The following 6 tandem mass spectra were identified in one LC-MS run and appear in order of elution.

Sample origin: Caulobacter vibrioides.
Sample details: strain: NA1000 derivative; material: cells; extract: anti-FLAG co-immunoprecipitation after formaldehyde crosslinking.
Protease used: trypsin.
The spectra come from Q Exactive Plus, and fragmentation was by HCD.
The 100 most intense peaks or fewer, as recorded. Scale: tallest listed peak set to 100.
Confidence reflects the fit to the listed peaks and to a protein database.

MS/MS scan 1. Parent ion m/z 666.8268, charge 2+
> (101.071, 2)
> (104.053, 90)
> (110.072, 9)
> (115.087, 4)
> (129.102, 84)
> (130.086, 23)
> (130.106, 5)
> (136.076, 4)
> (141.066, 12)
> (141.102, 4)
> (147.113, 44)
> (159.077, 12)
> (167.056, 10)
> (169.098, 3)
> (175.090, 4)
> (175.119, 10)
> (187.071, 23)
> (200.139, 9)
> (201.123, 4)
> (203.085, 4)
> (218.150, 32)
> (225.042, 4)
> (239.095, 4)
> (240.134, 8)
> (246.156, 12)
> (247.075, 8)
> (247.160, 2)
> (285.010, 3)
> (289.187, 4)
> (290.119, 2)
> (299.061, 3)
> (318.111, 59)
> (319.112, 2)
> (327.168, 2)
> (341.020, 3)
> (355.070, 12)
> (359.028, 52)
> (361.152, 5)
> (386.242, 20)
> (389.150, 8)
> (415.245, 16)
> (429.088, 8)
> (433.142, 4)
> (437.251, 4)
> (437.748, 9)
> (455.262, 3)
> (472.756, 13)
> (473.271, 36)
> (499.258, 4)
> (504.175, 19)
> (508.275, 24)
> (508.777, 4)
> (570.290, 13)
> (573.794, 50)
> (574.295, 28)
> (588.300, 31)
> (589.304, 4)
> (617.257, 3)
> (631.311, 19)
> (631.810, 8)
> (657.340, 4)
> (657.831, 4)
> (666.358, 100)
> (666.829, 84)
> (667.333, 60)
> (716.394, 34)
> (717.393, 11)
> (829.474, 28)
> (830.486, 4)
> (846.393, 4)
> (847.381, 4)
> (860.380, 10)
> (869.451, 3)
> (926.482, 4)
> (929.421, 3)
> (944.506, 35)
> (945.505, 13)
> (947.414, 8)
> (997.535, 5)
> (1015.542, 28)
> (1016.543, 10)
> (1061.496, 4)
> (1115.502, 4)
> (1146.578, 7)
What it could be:
  ADMADLKDSPAAK: 99%
Formula: C55H93N15O21S
Organism: Caulobacter vibrioides
Neutral mass: 1331.639 Da
Stretches of unproven order: none
Peak assignments: 147.113 y1; 218.150 y2; 289.187 y3; 386.242 y4; 473.271 y5; 588.300 y6; 716.394 y7; 829.474 y8; 415.245 y8++; 944.506 y9; 472.756 y9++; 1015.542 y10; 508.275 y10++; 1146.578 y11; 573.794 y11++; 631.311 y12++; 187.071 b2; 318.111 b3; 389.150 b4; 504.175 b5; 617.257 b6; 860.380 b8; 947.414 b9; 1115.502 b11; 129.102 y1-H2O; 130.086 y1-NH3; 200.139 y2-H2O; 201.123 y2-NH3; 455.262 y5-H2O; 570.290 y6-H2O; 997.535 y10-H2O; 159.077 a2; 290.119 a3; 361.152 a4; 666.829 precursor++; 141.102 int. PA-CO; 169.098 int. PA; 175.090 int. MA-CO; 203.085 int. MA; 240.134 int. PAA; 247.075 int. DM; 327.168 int. SPAA; 433.142 int. DMAD; 104.053 imm M; 130.106 y1-H2O isotope; 319.112 b3 isotope; 508.777 y10++ isotope; 574.295 y11++ isotope; 589.304 y6 isotope; 631.810 y12++ isotope; 667.333 precursor++ isotope; 717.393 y7 isotope; 945.505 y9 isotope; 1016.543 y10 isotope

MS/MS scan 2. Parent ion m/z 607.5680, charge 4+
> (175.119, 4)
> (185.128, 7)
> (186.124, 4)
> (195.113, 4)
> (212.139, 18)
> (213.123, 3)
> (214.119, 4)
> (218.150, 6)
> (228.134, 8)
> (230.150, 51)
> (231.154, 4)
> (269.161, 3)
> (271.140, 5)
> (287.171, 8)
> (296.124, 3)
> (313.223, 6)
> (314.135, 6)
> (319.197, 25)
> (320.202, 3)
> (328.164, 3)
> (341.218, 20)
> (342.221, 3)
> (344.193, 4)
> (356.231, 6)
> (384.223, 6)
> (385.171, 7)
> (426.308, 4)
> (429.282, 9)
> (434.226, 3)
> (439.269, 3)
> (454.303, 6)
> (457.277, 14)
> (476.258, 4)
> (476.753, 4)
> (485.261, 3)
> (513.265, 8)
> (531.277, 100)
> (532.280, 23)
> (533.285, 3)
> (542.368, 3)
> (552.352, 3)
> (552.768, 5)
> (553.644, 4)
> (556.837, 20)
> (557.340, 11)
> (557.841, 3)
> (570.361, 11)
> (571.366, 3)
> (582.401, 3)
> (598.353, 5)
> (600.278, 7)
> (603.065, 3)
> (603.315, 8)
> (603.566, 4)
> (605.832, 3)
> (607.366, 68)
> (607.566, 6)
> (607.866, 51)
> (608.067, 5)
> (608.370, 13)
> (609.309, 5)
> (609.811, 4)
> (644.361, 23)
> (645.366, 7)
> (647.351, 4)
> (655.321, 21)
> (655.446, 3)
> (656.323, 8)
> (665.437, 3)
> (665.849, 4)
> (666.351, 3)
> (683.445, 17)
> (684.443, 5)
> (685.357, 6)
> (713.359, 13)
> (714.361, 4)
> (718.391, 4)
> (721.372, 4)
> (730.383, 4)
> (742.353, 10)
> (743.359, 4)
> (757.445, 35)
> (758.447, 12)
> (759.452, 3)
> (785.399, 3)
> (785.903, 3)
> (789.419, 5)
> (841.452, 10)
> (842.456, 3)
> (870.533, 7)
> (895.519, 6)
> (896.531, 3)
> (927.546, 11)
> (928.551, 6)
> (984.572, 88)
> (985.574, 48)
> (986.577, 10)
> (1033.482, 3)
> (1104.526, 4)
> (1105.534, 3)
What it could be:
  QRDEALKQQIIAGPHSPGYYR: 99%
Formula: C107H167N33O32
Organism: Caulobacter vibrioides
Neutral mass: 2426.243 Da
Stretches of unproven order: Q1-A5, G13-H15, P17-Y20
Peak assignments: 175.119 y1; 655.321 y5; 328.164 y5++; 742.353 y6; 1033.482 y9; 1104.526 y10; 552.768 y10++; 609.309 y11++; 665.849 y12++; 600.278 b5; 713.359 b6; 841.452 b7; 485.261 b8++; 605.832 b10++; 721.372 y13-NH3++; 785.399 y14-NH3++; 476.258 b8-H2O++; 603.065 precursor-H2O++++; 603.315 precursor-NH3++++; 607.566 precursor++++; 603.566 precursor-NH3++++ isotope; 609.811 y11++ isotope; 656.323 y5 isotope; 666.351 y12++ isotope; 714.361 b6 isotope; 743.359 y6 isotope; 785.903 y14-NH3++ isotope; 842.456 b7 isotope; 1105.534 y10 isotope
Looks chimeric with: TKGGIIIPDTAK (2+, m/z 607.36): 218.150 y2; 230.150 b2; 287.171 b3; 319.197 y3; 344.193 b4; 434.226 y4; 457.277 b5; 531.277 y5; 570.361 b6; 644.361 y6; 683.445 b7; 757.445 y7; 870.533 y8; 984.572 y10

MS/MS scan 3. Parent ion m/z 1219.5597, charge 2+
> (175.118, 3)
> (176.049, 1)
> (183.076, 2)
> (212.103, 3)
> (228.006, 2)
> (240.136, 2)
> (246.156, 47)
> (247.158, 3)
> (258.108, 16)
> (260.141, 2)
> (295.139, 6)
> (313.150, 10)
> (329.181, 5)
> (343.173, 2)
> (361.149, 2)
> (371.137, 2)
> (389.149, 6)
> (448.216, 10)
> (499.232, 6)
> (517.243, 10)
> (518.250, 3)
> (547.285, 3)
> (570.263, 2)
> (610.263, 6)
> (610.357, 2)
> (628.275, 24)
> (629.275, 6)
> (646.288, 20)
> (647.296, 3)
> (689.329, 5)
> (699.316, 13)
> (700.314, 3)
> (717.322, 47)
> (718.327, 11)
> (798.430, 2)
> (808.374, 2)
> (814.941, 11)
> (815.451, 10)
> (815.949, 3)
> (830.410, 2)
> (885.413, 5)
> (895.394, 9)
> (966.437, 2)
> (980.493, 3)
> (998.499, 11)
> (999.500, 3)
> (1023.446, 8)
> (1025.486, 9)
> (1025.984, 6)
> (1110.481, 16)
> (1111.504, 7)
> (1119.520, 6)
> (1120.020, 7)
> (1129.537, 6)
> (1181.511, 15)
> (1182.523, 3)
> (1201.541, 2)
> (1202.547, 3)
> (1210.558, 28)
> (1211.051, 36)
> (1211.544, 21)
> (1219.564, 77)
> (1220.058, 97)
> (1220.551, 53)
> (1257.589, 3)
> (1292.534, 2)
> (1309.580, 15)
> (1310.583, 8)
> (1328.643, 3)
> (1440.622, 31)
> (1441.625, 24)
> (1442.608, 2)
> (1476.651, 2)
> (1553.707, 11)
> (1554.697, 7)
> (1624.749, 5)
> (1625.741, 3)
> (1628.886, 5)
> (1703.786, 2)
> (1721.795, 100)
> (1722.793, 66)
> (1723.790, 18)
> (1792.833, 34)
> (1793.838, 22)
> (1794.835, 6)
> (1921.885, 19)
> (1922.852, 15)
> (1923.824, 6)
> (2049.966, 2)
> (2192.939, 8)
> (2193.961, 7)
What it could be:
  EAGMKEAPAIMQASGASC[+57.0215]TVSDAR: 99%
Formula: C97H164N30O37S3
Organism: Caulobacter vibrioides
Neutral mass: 2437.105 Da
Stretches of unproven order: E1-A2, S17-T19, S21-D22
Peak assignments: 175.118 y1; 246.156 y2; 448.216 y4; 547.285 y5; 895.394 y8; 966.437 y9; 1023.446 y10; 1110.481 y11; 1181.511 y12; 1309.580 y13; 1440.622 y14; 1553.707 y15; 1624.749 y16; 1721.795 y17; 1792.833 y18; 1921.885 y19; 2049.966 y20; 1025.486 y20++; 1119.520 y22++; 258.108 b3; 389.149 b4; 517.243 b5; 646.288 b6; 717.322 b7; 885.413 b9; 998.499 b10; 1129.537 b11; 1257.589 b12; 1328.643 b13; 2192.939 b22; 343.173 y3-H2O; 1703.786 y17-H2O; 183.076 b2-H2O; 371.137 b4-H2O; 499.232 b5-H2O; 628.275 b6-H2O; 699.316 b7-H2O; 980.493 b10-H2O; 689.329 a7; 1210.558 precursor-H2O++; 1219.564 precursor++; 240.136 int. APA; 260.141 int. MK; 329.181 int. KEA; 247.158 y2 isotope; 518.250 b5 isotope; 629.275 b6-H2O isotope; 647.296 b6 isotope; 700.314 b7-H2O isotope; 718.327 b7 isotope; 999.500 b10 isotope; 1025.984 y20++ isotope; 1120.020 y22++ isotope; 1182.523 y12 isotope; 1211.051 precursor-H2O++ isotope; 1211.544 precursor-H2O++ 2nd isotope; 1220.058 precursor++ isotope; 1220.551 precursor++ 2nd isotope; 1310.583 y13 isotope; 1441.625 y14 isotope; 1554.697 y15 isotope; 1625.741 y16 isotope; 1722.793 y17 isotope; 1723.790 y17 2nd isotope; 1793.838 y18 isotope; 1794.835 y18 2nd isotope

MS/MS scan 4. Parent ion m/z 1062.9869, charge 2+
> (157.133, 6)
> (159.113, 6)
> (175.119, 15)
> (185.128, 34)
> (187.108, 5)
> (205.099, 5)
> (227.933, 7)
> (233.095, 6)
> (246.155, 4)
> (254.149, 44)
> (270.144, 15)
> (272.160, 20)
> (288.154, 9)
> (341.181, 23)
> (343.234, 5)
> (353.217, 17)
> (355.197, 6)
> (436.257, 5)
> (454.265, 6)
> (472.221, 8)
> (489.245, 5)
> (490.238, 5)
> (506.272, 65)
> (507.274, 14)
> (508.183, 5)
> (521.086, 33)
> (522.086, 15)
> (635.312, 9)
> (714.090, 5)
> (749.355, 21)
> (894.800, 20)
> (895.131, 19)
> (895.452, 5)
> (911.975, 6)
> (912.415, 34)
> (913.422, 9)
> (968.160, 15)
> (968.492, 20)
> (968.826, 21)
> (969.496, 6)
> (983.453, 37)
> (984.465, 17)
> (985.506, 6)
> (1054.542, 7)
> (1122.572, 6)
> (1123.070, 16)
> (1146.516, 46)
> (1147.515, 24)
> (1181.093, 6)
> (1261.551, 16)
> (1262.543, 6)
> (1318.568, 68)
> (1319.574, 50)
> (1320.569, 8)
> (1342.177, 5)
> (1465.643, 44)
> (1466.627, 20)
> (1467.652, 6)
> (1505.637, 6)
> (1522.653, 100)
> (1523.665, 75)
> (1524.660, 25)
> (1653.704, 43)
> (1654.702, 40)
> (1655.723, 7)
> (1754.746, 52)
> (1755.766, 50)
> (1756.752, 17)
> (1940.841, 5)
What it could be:
  IASVTMGFGDYAYNEPYAR: 99%
Formula: C96H137N23O30S
Organism: Caulobacter vibrioides
Neutral mass: 2123.959 Da
Stretches of unproven order: I1-A2, P16-Y17
Peak assignments: 175.119 y1; 246.155 y2; 506.272 y4; 635.312 y5; 749.355 y6; 912.415 y7; 983.453 y8; 1146.516 y9; 1261.551 y10; 1318.568 y11; 1465.643 y12; 1522.653 y13; 1653.704 y14; 1754.746 y15; 1940.841 y17; 185.128 b2; 272.160 b3; 489.245 y4-NH3; 1505.637 y13-NH3; 254.149 b3-H2O; 353.217 b4-H2O; 454.265 b5-H2O; 157.133 a2; 159.113 int. SV-CO; 187.108 int. SV; 205.099 int. TM-CO; 233.095 int. TM; 270.144 int. SVT-H2O; 288.154 int. SVT; 507.274 y4 isotope; 913.422 y7 isotope; 1147.515 y9 isotope; 1262.543 y10 isotope; 1319.574 y11 isotope; 1320.569 y11 2nd isotope; 1523.665 y13 isotope; 1524.660 y13 2nd isotope; 1654.702 y14 isotope

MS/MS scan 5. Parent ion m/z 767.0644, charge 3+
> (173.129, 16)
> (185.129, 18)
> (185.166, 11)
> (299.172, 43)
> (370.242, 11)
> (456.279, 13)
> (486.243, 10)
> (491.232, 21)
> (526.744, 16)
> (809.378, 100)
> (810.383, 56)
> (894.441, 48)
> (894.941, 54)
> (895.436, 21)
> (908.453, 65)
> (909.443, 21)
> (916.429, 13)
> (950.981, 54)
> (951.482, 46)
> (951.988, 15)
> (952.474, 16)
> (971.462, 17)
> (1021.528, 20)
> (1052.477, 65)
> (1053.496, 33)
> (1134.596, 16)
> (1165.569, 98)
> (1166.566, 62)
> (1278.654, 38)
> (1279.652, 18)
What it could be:
  TYYRPDNAALIIVGNFDQTK: 90%
Formula: C104H159N27O32
Organism: Caulobacter vibrioides
Neutral mass: 2298.171 Da
Stretches of unproven order: T1-A8, G14-K20
Peak assignments: 809.378 y7; 908.453 y8; 1021.528 y9; 1134.596 y10; 491.232 b8++; 1052.477 b9; 526.744 b9++; 1165.569 b10; 1278.654 b11; 185.129 int. AL; 810.383 y7 isotope; 1166.566 b10 isotope; 1279.652 b11 isotope

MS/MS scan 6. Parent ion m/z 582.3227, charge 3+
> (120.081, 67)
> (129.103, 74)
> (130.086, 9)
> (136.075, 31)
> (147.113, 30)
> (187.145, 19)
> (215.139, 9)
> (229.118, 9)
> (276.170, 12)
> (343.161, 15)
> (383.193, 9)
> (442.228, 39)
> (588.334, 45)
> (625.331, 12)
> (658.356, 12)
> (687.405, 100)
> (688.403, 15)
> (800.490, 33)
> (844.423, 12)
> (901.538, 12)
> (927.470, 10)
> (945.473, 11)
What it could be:
  FKGPLDGETLVNDLVK: 90%
Formula: C79H129N19O25
Organism: Caulobacter vibrioides
Neutral mass: 1743.946 Da
Stretches of unproven order: F1-K2, G3-D6, G7-E8, N12-V15
Peak assignments: 147.113 y1; 588.334 y5; 687.405 y6; 800.490 y7; 901.538 y8; 276.170 b2; 658.356 b6; 844.423 b8; 945.473 b9; 129.103 y1-H2O; 130.086 y1-NH3; 927.470 b9-H2O; 187.145 int. TL-CO; 215.139 int. TL; 229.118 int. LD; 343.161 int. NDL; 383.193 int. GPLD; 442.228 int. LVND; 120.081 imm F; 688.403 y6 isotope